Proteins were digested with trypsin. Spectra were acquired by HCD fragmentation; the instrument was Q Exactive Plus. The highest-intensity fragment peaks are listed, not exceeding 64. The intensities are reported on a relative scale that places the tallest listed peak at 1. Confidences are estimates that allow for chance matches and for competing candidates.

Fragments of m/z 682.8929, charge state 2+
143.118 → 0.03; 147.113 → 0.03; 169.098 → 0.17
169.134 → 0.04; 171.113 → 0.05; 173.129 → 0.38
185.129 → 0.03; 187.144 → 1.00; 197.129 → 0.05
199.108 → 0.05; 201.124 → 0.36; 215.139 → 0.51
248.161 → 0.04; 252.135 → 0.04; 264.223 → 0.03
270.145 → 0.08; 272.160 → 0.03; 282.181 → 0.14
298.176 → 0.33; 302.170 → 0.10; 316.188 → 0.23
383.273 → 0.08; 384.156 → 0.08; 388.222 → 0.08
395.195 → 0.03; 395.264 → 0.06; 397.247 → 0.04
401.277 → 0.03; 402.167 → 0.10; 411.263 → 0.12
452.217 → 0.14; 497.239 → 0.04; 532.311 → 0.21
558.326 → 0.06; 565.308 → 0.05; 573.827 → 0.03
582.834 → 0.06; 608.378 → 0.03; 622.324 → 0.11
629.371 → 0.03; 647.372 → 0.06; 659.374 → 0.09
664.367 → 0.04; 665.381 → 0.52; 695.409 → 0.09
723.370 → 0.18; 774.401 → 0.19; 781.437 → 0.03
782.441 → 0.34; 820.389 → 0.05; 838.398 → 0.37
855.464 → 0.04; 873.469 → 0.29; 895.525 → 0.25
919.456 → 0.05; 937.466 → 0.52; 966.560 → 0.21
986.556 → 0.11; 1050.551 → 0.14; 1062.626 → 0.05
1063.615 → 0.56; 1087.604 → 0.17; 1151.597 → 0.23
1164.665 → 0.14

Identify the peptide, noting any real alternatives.
TVTPALSSNVLPR(+10) 99%

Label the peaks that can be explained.
a2 = 173.129; y1 = 185.129; b2 = 201.124; internal-TPA-H2O = 252.135; internal-TPA = 270.145; internal-ALS = 272.160; y2 = 282.181; internal-VTP = 298.176; b3 = 302.170; y3 = 395.264; y10 2+ = 532.311; y11-H2O 2+ = 573.827; y11 2+ = 582.834; y5 = 608.378; y6 = 695.409; y7 = 782.441; y8 = 895.525; y9 = 966.560; y10 = 1063.615; y11 = 1164.665

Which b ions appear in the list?
b2 and b3.